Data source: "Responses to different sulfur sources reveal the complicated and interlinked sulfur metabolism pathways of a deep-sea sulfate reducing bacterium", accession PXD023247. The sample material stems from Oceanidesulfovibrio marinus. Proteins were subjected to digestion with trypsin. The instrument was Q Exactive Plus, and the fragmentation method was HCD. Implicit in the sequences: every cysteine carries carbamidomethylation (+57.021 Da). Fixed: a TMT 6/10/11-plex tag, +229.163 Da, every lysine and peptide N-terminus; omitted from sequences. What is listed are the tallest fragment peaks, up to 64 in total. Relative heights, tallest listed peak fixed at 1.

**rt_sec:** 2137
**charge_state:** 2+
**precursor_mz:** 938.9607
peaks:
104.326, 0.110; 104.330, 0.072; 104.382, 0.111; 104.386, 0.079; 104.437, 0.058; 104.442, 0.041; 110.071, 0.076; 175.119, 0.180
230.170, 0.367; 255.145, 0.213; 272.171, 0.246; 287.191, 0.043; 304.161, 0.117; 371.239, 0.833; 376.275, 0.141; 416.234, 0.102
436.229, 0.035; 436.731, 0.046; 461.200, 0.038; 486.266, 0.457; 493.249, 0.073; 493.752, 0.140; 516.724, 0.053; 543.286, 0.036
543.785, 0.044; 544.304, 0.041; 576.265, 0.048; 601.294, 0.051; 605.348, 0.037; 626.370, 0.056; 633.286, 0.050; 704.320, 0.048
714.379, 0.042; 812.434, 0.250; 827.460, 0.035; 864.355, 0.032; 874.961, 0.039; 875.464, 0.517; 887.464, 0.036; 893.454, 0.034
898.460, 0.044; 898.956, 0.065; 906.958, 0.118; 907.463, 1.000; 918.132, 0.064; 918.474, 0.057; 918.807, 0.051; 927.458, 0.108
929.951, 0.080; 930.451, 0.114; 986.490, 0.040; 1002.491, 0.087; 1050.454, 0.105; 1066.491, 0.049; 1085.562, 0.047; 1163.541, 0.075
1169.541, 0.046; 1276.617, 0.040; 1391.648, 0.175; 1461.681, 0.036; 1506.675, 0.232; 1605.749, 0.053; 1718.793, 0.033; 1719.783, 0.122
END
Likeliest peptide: GECGACSVLIDDVPR
Estimated probability: 0.99
Modified residues: only the fixed ones | Calculated mass: 1875.9022 Da | Precursor mass error: +2.5 ppm | Bond coverage: 13 of 14 | Measured neutral mass: 1875.907 Da
Explained peaks: y1 = 175.119, y2 = 272.171, y3 = 371.239, y4 = 486.266, y5 = 601.294, y6 = 714.379, y7 = 827.460, y13 = 1461.681, b1 = 287.191, b2 = 416.234, b3 = 576.265, b4 = 633.286, b5 = 704.320, b6 = 864.355, b8 = 1050.454, b9 = 1163.541, b10 = 1276.617, b11 = 1391.648, b12 = 1506.675, b13 = 1605.749, y2-NH3 = 255.145, precursor-H2O²⁺ = 929.951, precursor-NH3²⁺ = 930.451, tag ion = 230.170